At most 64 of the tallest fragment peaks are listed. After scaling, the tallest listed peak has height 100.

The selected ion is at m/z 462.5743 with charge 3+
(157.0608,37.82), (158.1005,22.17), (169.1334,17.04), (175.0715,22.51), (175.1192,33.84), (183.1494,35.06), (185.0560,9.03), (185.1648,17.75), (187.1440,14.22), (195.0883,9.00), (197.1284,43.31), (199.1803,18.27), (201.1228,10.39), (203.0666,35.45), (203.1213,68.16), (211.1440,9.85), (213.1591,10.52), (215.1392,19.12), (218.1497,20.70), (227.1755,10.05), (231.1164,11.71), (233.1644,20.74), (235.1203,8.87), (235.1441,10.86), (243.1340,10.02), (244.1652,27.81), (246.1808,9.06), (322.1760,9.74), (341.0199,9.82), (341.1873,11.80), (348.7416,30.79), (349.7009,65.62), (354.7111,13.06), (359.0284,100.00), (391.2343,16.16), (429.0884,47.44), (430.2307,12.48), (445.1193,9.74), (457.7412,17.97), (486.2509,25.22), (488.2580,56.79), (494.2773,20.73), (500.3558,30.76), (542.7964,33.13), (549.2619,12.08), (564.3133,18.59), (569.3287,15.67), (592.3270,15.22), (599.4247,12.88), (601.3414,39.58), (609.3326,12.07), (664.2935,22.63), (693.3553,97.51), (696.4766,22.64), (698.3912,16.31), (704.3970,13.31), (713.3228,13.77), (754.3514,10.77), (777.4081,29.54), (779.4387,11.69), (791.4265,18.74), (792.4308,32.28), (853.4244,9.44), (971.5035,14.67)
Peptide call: SDVLGHSMVEIAK
Match confidence: almost certain
Monoisotopic mass: 1384.7021 Da
Error: -0.7 ppm
Intensity explained: 22%
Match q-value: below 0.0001
Organism: Aquifex aeolicus
Residues whose order the peaks leave open: S1-D2, S7-I11, A12-K13
Ions assigned: 218.15 (y2), 777.41 (y7), 457.74 (y8²⁺), 971.50 (y9), 486.25 (y9²⁺), 542.80 (y10²⁺), 592.33 (y11²⁺), 203.07 (b2), 201.12 (y2-NH3), 185.06 (b2-H2O), 175.07 (a2), 693.36 (p²⁺)

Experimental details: The sample analysed here came from Aquifex aeolicus. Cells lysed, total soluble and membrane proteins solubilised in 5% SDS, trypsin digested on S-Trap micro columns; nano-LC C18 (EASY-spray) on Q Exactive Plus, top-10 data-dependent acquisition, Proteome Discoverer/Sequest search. Sample conditions: strain: VF5; material: cells; medium: SME mineral medium with thiosulfate under H2/CO2; time: late exponential phase; extract: total protein extract (5% SDS), S-Trap digestion. Cleavage enzyme: trypsin. How were the ions fragmented? By HCD.